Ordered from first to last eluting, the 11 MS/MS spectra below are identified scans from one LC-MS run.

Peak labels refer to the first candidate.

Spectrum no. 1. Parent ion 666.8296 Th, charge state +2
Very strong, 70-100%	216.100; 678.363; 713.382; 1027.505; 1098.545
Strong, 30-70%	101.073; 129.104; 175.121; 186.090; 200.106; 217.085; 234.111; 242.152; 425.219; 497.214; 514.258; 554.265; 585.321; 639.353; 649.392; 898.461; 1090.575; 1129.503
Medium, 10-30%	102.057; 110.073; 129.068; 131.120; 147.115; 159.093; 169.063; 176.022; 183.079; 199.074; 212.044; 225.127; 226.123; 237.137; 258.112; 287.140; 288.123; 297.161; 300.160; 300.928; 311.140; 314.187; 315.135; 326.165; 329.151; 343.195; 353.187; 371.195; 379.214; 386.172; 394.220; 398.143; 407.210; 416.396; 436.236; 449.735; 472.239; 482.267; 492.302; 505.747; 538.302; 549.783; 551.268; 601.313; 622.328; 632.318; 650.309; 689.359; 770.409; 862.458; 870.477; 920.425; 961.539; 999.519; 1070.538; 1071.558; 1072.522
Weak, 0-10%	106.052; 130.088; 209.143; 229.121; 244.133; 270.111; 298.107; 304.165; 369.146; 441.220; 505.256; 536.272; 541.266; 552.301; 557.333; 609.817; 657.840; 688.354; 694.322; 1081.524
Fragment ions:
106.052 → y1 +S
234.111 → y2 +Q
343.195 → b2 +WR
472.239 → b3 +E
585.321 → b4 +I
713.382 → b5 +Q
770.409 → b6 +G
898.461 → b7 +Q
449.735 → b7(2+)
1027.505 → b8 +E
514.258 → b8(2+)
1098.545 → b9 +A
216.100 → y2-H2O
217.085 → y2-NH3
287.140 → y3-H2O
288.123 → y3-NH3
326.165 → b2-NH3
441.220 → b7-NH3(2+)
505.256 → b8-H2O(2+)
505.747 → b8-NH3(2+)
1081.524 → b9-NH3
541.266 → b9-NH3(2+)
999.519 → a8
311.140 → int QEA-H2O
315.135 → int GQE
329.151 → int QEA
353.187 → int EIQ-H2O
371.195 → int EIQ
386.172 → int GQEA
101.073 → immonium Q
102.057 → immonium E
159.093 → immonium W
Rank 1: WREIQGQEAQS isolated at M+1 [0.99]
Measured neutral mass: 1331.645 Da (M+1 peak); Stretches of unproven order: W1-R2

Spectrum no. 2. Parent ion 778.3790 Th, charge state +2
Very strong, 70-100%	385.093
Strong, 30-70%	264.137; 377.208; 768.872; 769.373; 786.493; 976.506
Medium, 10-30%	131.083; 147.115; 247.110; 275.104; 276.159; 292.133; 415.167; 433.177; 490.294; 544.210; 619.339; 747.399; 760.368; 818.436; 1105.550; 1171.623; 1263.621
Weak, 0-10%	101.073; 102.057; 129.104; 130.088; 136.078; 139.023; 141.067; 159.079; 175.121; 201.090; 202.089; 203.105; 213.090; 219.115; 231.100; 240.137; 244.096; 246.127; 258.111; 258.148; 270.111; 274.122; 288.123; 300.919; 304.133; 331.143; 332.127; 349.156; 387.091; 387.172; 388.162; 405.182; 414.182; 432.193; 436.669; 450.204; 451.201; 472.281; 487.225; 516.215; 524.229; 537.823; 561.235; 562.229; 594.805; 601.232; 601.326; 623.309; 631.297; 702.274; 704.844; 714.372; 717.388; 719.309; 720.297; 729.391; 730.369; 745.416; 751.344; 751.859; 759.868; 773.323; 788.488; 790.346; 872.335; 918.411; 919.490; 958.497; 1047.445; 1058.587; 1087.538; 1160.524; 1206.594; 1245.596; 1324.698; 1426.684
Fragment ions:
147.115 → y1 +K
276.159 → y2 +E
377.208 → y3 +T
490.294 → y4 +I
619.339 → y5 +E
747.399 → y6 +Q
818.436 → y7 +A
919.490 → y8 +T
976.506 → y9 +G
1105.550 → y10 +E
1206.594 → y11 +T
1263.621 → y12 +G
1426.684 → y13 +Y
292.133 → b2 +QY
349.156 → b3 +G
450.204 → b4 +T
129.104 → y1-H2O
130.088 → y1-NH3
258.148 → y2-H2O
472.281 → y4-H2O
601.326 → y5-H2O
729.391 → y6-H2O
730.369 → y6-NH3
958.497 → y9-H2O
1087.538 → y10-H2O
623.309 → y12-H2O(2+)
704.844 → y13-H2O(2+)
274.122 → b2-H2O
275.104 → b2-NH3
331.143 → b3-H2O
332.127 → b3-NH3
432.193 → b4-H2O
433.177 → b4-NH3
561.235 → b5-H2O
719.309 → b7-H2O
720.297 → b7-NH3
790.346 → b8-H2O
918.411 → b9-H2O
1047.445 → b10-H2O
101.073 → a1
264.137 → a2
768.872 → p-H2O(2+)
131.083 → int GT-CO
141.067 → int GT-H2O
159.079 → int GT
203.105 → int TE-CO
213.090 → int TE-H2O
231.100 → int TE
258.111 → int QE
270.111 → int GTE-H2O
288.123 → int GTE
102.057 → immonium E
136.078 → immonium Y
769.373 → p-H2O(2+) M+1
Rank 1: QYGTEGTAQEITEK isolated at M+1 [0.99]
Taxon: Leuconostoc gelidum; Measured neutral mass: 1554.743 Da (M+1 peak); Stretches of unproven order: none

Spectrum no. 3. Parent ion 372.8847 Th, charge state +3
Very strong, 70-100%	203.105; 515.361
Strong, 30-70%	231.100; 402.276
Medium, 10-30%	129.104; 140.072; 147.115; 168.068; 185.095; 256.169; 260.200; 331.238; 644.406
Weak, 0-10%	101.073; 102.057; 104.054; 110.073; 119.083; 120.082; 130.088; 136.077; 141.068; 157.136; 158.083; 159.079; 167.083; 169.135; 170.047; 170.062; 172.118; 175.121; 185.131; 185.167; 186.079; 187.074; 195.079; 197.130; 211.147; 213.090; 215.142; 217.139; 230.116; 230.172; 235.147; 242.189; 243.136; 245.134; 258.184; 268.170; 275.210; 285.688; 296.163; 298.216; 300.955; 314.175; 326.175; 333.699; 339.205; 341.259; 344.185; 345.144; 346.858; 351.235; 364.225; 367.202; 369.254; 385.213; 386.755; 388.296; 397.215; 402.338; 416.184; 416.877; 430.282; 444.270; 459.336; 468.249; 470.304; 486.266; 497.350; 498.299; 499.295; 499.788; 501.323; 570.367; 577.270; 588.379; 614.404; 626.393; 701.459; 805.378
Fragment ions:
147.115 → y1 +K
275.210 → y2 +K
388.296 → y3 +L
459.336 → y4 +A
230.172 → y4(2+)
588.379 → y5 +E
701.459 → y6 +L
351.235 → y6(2+)
386.755 → y7(2+) +A
444.270 → y8(2+) +D
230.116 → b2 +TQ
345.144 → b3 +D
416.184 → b4 +A
129.104 → y1-H2O
130.088 → y1-NH3
258.184 → y2-NH3
570.367 → y5-H2O
285.688 → y5-H2O(2+)
499.295 → y9-H2O(2+)
499.788 → y9-NH3(2+)
213.090 → b2-NH3
101.073 → immonium Q
102.057 → immonium E
Rank 1: TQDALEALKK [0.90]
Measured neutral mass: 1115.632 Da; Stretches of unproven order: T1-Q2

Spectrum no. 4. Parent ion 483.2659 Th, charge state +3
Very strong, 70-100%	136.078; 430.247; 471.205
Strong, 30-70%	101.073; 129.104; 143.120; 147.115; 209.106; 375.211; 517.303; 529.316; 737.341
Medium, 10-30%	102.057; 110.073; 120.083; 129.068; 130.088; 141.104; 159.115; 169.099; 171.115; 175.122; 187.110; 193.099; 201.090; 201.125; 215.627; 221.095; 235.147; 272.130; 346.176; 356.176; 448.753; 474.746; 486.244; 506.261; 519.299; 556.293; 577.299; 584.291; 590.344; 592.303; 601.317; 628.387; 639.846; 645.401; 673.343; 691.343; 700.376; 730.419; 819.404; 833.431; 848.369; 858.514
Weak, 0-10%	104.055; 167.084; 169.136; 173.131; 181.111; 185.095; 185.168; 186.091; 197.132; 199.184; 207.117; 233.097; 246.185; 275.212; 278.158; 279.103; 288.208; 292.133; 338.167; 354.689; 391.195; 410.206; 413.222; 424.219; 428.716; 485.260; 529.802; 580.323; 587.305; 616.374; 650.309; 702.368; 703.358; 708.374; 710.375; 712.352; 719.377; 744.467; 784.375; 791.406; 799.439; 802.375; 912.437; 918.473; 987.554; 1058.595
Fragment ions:
175.122 → y1 +R
430.247 → y4 +PAS
215.627 → y4(2+)
529.316 → y5 +V
628.387 → y6 +V
506.261 → b4
577.299 → b5 +A
691.343 → b6 +N
346.176 → b6(2+)
819.404 → b7 +Q
410.206 → b7(2+)
918.473 → b8 +V
413.222 → y4-NH3
207.117 → y4-NH3(2+)
601.317 → y11-H2O(2+)
802.375 → b7-NH3
791.406 → a7
101.073 → immonium Q
104.055 → immonium M
120.083 → immonium F
Rank 1: RAFMANQVVPASR isolated at M+1 [0.99]
Measured neutral mass: 1446.776 Da (M+1 peak); Stretches of unproven order: R1-M4, P10-S12

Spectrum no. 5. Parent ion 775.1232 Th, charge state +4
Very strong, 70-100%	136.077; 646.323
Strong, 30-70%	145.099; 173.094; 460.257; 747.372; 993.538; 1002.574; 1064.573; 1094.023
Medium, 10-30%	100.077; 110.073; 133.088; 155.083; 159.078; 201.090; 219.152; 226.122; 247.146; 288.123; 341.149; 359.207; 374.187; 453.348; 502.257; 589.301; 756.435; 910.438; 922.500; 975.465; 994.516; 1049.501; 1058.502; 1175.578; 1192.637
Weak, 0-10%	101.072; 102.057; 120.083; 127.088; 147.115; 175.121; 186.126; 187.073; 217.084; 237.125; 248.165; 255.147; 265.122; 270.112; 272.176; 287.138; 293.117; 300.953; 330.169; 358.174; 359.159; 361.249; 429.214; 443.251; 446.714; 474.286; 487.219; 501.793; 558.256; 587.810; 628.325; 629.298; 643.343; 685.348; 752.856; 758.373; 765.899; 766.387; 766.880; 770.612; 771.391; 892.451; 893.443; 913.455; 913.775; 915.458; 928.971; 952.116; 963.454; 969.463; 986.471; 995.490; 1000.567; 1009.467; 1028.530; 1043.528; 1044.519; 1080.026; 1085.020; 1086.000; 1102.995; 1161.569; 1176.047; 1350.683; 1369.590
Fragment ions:
175.121 → y1 +R
272.176 → y2 +P
359.207 → y3 +S
460.257 → y4 +T
589.301 → y5 +E
646.323 → y6 +G
747.372 → y7 +T
374.187 → y7(2+)
910.438 → y8 +Y
1369.590 → y13
1102.995 → y20(2+)
913.455 → y25(3+)
975.465 → y27(3+) +AD
173.094 → b2 +AT
359.159 → b4 +AD
892.451 → b9
771.391 → b15(2+)
928.971 → b17(2+) +WE
986.471 → b18(2+) +D
1058.502 → b20(2+) +SG
1094.023 → b21(2+) +A
255.147 → y2-NH3
629.298 → y6-NH3
446.714 → y8-H2O(2+)
963.454 → y9-H2O
155.083 → b2-H2O
226.122 → b3-H2O
341.149 → b4-H2O
1049.501 → b20-H2O(2+)
1085.020 → b21-H2O(2+)
145.099 → a2
770.612 → p-NH3(4+)
159.078 → int TG
187.073 → int AD
201.090 → int AE
237.125 → int YT-CO
265.122 → int YT
270.112 → int TAD-H2O
288.123 → int TAD
102.057 → immonium E
110.073 → immonium H
136.077 → immonium Y
Rank 1: ATADSPIHVVAENVHWEDSGAYTGETSPR isolated at M+1 [0.99]
Taxon: Leuconostoc gasicomitatum; Measured neutral mass: 3096.464 Da (M+1 peak); Stretches of unproven order: A1-T2, A3-D4, S5-V9, V10-H15, S19-G20

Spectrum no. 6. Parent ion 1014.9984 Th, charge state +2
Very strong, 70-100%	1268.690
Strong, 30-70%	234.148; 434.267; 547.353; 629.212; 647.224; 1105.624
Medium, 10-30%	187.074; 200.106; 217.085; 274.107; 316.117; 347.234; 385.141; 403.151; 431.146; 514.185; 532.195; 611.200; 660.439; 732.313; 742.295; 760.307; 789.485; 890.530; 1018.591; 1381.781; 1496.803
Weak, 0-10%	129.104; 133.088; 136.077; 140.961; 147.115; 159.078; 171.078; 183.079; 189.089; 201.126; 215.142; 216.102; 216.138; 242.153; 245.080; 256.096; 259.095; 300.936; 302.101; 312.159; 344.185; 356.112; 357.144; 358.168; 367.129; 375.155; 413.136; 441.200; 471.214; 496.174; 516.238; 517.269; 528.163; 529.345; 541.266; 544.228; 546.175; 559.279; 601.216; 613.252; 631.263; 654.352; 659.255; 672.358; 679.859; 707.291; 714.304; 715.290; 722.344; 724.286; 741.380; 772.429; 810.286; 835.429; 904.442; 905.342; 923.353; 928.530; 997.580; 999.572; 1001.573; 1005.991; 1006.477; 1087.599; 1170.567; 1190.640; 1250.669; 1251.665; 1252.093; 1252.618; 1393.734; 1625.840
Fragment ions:
147.115 → y1 +K
234.148 → y2 +S
347.234 → y3 +L
434.267 → y4 +S
547.353 → y5 +L
660.439 → y6 +I
789.485 → y7 +E
890.530 → y8 +T
1018.591 → y9 +Q
1105.624 → y10 +S
1268.690 → y11 +Y
1381.781 → y12 +I
1496.803 → y13 +D
1625.840 → y14 +E
217.085 → b2 +TD
274.107 → b3 +G
403.151 → b4 +E
532.195 → b5 +E
647.224 → b6 +D
760.307 → b7 +I
129.104 → y1-H2O
216.138 → y2-H2O
529.345 → y5-H2O
1001.573 → y9-NH3
1250.669 → y11-H2O
1251.665 → y11-NH3
256.096 → b3-H2O
385.141 → b4-H2O
514.185 → b5-H2O
629.212 → b6-H2O
742.295 → b7-H2O
189.089 → a2
375.155 → a4
732.313 → a7
1005.991 → p-NH3(2+)
159.078 → int GE-CO
187.074 → int GE
201.126 → int LS
216.102 → int SQ
245.080 → int ED
259.095 → int EE
302.101 → int DGE
316.117 → int GEE
344.185 → int TEI
358.168 → int EDI
431.146 → int DGEE
136.077 → immonium Y
Rank 1: TDGEEDIYSQTEILSLSK isolated at M+1 [0.99]
Measured neutral mass: 2027.982 Da (M+1 peak); Stretches of unproven order: T1-D2

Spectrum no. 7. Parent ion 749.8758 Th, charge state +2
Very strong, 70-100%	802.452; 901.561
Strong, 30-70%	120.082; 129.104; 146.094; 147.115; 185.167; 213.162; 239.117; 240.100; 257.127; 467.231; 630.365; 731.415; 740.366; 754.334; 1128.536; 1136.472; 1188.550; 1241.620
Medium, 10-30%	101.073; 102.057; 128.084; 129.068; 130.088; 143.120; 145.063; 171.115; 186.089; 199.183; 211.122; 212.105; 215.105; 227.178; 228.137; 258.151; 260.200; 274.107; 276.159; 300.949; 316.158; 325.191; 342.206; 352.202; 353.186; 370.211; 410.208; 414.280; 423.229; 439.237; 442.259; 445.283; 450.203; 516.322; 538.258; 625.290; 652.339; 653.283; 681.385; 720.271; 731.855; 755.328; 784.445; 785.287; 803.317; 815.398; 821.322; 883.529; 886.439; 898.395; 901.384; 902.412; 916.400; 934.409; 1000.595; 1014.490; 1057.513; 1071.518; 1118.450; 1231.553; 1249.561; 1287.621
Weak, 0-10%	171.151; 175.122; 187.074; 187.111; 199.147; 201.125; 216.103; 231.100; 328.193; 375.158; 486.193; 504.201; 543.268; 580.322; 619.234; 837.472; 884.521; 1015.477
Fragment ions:
147.115 → y1 +K
276.159 → y2 +E
423.229 → y3 +F
538.258 → y4 +D
653.283 → y5 +D
754.334 → y6 +T
1014.490 → y8 +LF
1071.518 → y9 +G
1128.536 → y10 +G
1241.620 → y11 +L
257.127 → b2 +QQ
370.211 → b3 +L
129.104 → y1-H2O
130.088 → y1-NH3
258.151 → y2-H2O
239.117 → b2-H2O
240.100 → b2-NH3
352.202 → b3-H2O
353.186 → b3-NH3
410.208 → b4-NH3
467.231 → b5-NH3
1057.513 → b10-H2O
101.073 → a1
740.366 → p-H2O(2+)
228.137 → int LGG
102.057 → immonium E
120.082 → immonium F
Rank 1: QQLGGLFTDDFEK isolated at M+1 [0.99]
Measured neutral mass: 1497.737 Da (M+1 peak); Stretches of unproven order: L6-F7

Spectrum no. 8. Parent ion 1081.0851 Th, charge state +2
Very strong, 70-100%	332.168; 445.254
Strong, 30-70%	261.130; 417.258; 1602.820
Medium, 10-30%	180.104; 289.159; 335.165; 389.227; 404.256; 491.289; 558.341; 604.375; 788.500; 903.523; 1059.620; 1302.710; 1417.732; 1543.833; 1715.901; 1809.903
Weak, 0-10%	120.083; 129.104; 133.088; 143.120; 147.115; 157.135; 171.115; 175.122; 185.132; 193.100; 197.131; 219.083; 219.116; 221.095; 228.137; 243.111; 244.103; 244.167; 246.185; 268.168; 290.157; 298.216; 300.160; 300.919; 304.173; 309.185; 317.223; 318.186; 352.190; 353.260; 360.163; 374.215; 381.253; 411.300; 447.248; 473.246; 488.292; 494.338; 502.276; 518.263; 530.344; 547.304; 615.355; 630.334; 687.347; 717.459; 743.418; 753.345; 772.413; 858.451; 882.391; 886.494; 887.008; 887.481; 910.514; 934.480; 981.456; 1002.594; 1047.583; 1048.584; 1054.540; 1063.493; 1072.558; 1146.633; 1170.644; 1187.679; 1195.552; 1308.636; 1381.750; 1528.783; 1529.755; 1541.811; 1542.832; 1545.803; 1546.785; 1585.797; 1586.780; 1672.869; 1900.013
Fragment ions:
147.115 → y1 +K
246.185 → y2 +V
317.223 → y3 +A
404.256 → y4 +S
491.289 → y5 +S
604.375 → y6 +L
717.459 → y7 +L
788.500 → y8 +A
903.523 → y9 +D
1002.594 → y10 +V
1059.620 → y11 +G
1187.679 → y12 +Q
1302.710 → y13 +D
1417.732 → y14 +D
1545.803 → y15 +Q
1602.820 → y16 +G
1715.901 → y17 +I
1900.013 → y19 +AI
261.130 → b2 +IM(+15.99)
332.168 → b3 +A
445.254 → b4 +I
558.341 → b5 +I
615.355 → b6 +G
743.418 → b7 +Q
858.451 → b8 +D
129.104 → y1-H2O
886.494 → y9-NH3
1170.644 → y12-NH3
1528.783 → y15-NH3
1585.797 → y16-NH3
197.131 → b2-CH4SO
268.168 → b3-CH4SO
381.253 → b4-CH4SO
494.338 → b5-CH4SO
304.173 → a3
417.258 → a4
530.344 → a5
1048.584 → p-CH4SO(2+)
143.120 → int IG-CO
157.135 → int AI-CO
171.115 → int IG
185.132 → int AI
219.083 → int M(+15.99)A
298.216 → int AII
300.160 → int DAL
Rank 1: IM(+15.99)AIIGQDDQGVDALLSSAVK isolated at M+1 [0.99]
Taxon: Leuconostoc gasicomitatum; Measured neutral mass: 2160.156 Da (M+1 peak); Stretches of unproven order: I1-M2

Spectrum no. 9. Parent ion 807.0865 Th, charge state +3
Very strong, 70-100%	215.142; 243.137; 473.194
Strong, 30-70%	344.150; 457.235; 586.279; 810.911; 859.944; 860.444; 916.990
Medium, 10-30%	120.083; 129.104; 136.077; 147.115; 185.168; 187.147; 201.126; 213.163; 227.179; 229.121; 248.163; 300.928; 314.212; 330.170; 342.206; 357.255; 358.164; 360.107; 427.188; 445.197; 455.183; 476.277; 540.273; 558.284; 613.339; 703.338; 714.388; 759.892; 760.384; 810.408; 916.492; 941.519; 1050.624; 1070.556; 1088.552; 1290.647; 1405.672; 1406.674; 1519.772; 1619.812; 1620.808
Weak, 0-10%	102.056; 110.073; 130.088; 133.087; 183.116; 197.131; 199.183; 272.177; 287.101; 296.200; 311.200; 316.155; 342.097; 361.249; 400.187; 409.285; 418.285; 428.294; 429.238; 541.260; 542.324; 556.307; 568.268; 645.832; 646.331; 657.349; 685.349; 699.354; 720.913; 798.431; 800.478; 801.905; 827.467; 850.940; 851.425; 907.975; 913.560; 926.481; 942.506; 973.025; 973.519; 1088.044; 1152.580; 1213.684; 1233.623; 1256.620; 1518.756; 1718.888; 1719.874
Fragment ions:
147.115 → y1 +K
248.163 → y2 +T
361.249 → y3 +L
476.277 → y4 +D
613.339 → y5 +H
714.388 → y6 +T
827.467 → y7 +L
941.519 → y8 +N
1070.556 → y9 +E
1233.623 → y10 +Y
1290.647 → y11 +G
645.832 → y11(2+)
1405.672 → y12 +D
703.338 → y12(2+)
1518.756 → y13 +L
759.892 → y13(2+)
1619.812 → y14 +T
810.408 → y14(2+)
1718.888 → y15 +V
859.944 → y15(2+)
916.492 → y16(2+) +I
973.025 → y17(2+) +I
1088.044 → y19(2+) +DD
1152.580 → y20(2+) +E
243.137 → b2 +IE
358.164 → b3 +D
473.194 → b4 +D
586.279 → b5 +I
699.354 → b6 +I
798.431 → b7 +V
129.104 → y1-H2O
130.088 → y1-NH3
801.905 → y14-NH3(2+)
850.940 → y15-H2O(2+)
851.425 → y15-NH3(2+)
907.975 → y16-NH3(2+)
455.183 → b4-H2O
568.268 → b5-H2O
215.142 → a2
330.170 → a3
445.197 → a4
558.284 → a5
183.116 → int VT-H2O
185.168 → int IV-CO
199.183 → int II-CO
201.126 → int VT
213.163 → int IV
227.179 → int II
229.121 → int DI
296.200 → int IVT-H2O
314.212 → int IVT
342.097 → int EDD-H2O
342.206 → int DII
344.150 → int DDI
360.107 → int EDD
429.238 → int VTLD
457.235 → int DDII
102.056 → immonium E
110.073 → immonium H
136.077 → immonium Y
646.331 → y11(2+) M+1
810.911 → y14(2+) M+1
860.444 → y15(2+) M+1
916.990 → y16(2+) M+1
973.519 → y17(2+) M+1
1088.552 → y19(2+) M+1
1406.674 → y12 M+1
1620.808 → y14 M+1
Rank 1: IEDDIIVTLDGYENLTHDLTK isolated at M+2 [0.99]
Measured neutral mass: 2418.238 Da (M+2 peak); Stretches of unproven order: none

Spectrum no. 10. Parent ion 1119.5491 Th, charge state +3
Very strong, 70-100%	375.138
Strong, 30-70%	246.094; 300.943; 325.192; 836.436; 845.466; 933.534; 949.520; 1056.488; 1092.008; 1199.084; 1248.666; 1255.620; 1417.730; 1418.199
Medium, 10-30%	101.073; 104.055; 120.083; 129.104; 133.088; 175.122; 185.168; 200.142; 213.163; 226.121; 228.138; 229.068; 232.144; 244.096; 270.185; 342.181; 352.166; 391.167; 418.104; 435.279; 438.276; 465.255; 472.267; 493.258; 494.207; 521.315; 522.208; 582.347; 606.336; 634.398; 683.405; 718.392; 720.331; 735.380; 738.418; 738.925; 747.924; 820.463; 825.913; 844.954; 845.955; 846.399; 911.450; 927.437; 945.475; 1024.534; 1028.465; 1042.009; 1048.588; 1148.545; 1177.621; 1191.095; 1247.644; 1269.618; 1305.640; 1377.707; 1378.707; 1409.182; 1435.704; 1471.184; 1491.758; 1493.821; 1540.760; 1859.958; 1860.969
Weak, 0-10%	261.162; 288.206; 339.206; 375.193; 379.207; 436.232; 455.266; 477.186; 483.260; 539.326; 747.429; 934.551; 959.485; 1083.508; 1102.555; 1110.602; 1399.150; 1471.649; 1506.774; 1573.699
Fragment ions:
175.122 → y1 +R
288.206 → y2 +I
435.279 → y3 +F
582.347 → y4 +F
683.405 → y5 +T
820.463 → y6 +H
933.534 → y7 +L
1378.707 → y11
1506.774 → y13 +AG
825.913 → y15(2+) +GS
1056.488 → y20(2+)
1092.008 → y21(2+) +A
1148.545 → y22(2+) +I
1199.084 → y23(2+) +T
1255.620 → y24(2+) +L
246.094 → b2 +MN
375.138 → b3 +E
522.208 → b4 +F
846.399 → b7 +PQV
959.485 → b8 +L
1417.730 → y12-H2O
1083.508 → y21-NH3(2+)
1409.182 → y27-NH3(2+)
229.068 → b2-NH3
325.192 → int PQV
391.167 → int NEF
438.276 → int PQVL
539.326 → int PQVLT
101.073 → immonium Q
104.055 → immonium M
120.083 → immonium F
Rank 1: MNEFPQVLTIAGSDSDGSAGMQADLHTFFIR isolated at M+1 [0.99]
Measured neutral mass: 3355.625 Da (M+1 peak); Stretches of unproven order: M1-N2, P5-V7, G12-D16, G17-S18, A19-G20, M21-D24

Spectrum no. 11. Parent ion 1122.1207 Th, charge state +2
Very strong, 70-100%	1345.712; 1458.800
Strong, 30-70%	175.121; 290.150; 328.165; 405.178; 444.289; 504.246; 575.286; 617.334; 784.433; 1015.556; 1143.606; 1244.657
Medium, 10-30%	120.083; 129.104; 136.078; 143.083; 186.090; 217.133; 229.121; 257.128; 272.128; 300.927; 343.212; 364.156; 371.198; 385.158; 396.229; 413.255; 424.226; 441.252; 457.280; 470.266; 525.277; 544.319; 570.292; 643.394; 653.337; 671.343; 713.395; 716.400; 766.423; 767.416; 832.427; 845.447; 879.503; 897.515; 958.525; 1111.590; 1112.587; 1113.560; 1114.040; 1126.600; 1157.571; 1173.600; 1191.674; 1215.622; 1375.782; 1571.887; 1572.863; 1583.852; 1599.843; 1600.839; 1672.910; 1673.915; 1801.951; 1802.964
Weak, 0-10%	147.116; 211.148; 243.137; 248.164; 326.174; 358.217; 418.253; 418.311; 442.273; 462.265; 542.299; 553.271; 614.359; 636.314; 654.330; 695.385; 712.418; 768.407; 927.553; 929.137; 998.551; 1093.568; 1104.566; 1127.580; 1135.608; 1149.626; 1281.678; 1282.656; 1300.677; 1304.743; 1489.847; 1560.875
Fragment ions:
175.121 → y1 +R
290.150 → y2 +D
405.178 → y3 +D
504.246 → y4 +V
617.334 → y5 +L
716.400 → y6 +V
845.447 → y7 +E
958.525 → y8 +L
1015.556 → y9 +G
1143.606 → y10 +Q
1244.657 → y11 +T
1345.712 → y12 +T
1458.800 → y13 +L
1571.887 → y14 +L
470.266 → b5
1126.600 → y10-NH3
998.551 → y18-H2O(2+)
879.503 → b9-NH3
442.273 → a5
371.198 → int AGQ(+0.98)L
Rank 1: VAGQ(+0.98)LEALLTTQGLEVLVDDR isolated at M+2 [0.90]
Taxon: Leuconostoc gelidum; Measured neutral mass: 2242.227 Da (M+2 peak); Stretches of unproven order: V1-L5, E6-A7

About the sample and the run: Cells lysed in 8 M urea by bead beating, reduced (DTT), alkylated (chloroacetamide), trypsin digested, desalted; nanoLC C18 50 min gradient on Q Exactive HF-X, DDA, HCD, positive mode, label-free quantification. The sample: material: bacterial cells; medium: meat simulation medium; time: exponential growth phase. The protease here was trypsin. Instrument used: Q Exactive HF-X. Fragmentation used: HCD.